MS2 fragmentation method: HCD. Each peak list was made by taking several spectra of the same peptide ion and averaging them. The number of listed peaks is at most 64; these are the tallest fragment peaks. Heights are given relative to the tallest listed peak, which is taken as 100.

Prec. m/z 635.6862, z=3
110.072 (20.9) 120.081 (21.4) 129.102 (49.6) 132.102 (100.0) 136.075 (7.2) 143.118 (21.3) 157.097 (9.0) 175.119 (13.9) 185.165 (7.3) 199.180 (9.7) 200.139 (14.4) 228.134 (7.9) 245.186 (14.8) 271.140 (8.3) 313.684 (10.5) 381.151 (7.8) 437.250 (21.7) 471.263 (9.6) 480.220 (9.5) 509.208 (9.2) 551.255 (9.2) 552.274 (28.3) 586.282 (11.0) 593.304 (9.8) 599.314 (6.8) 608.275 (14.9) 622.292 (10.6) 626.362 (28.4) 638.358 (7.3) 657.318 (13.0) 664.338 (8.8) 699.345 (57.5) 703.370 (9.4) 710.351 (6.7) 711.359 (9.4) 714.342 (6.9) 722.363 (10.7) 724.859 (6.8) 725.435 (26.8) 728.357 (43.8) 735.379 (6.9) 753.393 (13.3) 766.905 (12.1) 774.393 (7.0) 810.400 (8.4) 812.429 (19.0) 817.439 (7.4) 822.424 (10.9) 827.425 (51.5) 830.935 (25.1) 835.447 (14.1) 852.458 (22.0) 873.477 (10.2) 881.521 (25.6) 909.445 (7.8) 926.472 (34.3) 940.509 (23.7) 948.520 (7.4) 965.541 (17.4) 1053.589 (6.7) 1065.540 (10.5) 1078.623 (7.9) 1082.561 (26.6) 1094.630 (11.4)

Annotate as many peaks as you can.
132.102 y1 +L
245.186 y2 +L
638.358 y6
753.393 y7 +D
852.458 y8 +V
965.541 y9 +L
1078.623 y10 +L
586.282 b5
657.318 b6 +A
728.357 b7 +A
827.425 b8 +V
940.509 b9 +L
1053.589 b10 +L
766.905 b14 2+
830.935 b16 2+ +AG
735.379 y7-H2O
948.520 y9-NH3
710.351 b7-H2O
810.400 b8-NH3
822.424 b16-NH3 2+
381.151 internal-DHQ
480.220 internal-VDHQ
110.072 immonium H

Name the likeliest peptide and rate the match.
LDKNDAAVLLVDHQAGLL, 0.99

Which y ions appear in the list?
y1, y2, y6, y7, y8, y9 and y10.

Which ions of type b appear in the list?
b5, b6, b7, b8, b9, b10, b14 and b16.

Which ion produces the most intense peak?
At m/z 132.102: y1, corresponding to the last residue (L), charge 1+.